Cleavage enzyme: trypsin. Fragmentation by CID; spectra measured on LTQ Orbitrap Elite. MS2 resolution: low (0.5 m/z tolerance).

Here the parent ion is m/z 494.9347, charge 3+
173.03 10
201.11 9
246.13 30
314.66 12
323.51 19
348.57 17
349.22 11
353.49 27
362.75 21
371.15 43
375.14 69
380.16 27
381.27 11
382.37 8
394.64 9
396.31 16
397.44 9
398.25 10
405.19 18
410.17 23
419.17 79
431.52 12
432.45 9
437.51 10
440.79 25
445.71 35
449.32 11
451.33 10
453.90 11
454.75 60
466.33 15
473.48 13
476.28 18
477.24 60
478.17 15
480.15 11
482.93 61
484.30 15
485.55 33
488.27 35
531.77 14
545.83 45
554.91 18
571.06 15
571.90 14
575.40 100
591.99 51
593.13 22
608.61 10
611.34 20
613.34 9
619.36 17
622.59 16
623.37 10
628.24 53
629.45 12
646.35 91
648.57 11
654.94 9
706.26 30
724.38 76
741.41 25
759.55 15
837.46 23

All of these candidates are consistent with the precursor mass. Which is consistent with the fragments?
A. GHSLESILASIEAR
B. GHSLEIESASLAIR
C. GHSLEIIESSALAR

(A)

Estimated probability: 99%
Peak annotations:
m/z 575.40: y5
m/z 646.35: y6
m/z 419.17: b8^2+
m/z 724.38: b7
m/z 375.14: y3
m/z 454.75: b9^2+
m/z 545.83: b11-H2O^2+
m/z 445.71: b9-H2O^2+
m/z 488.27: y4
m/z 246.13: y2
m/z 380.16: y7^2+
m/z 837.46: b8
m/z 362.75: b7^2+
m/z 611.34: b6
m/z 554.91: b11^2+
m/z 619.36: b12^2+
m/z 654.94: b13^2+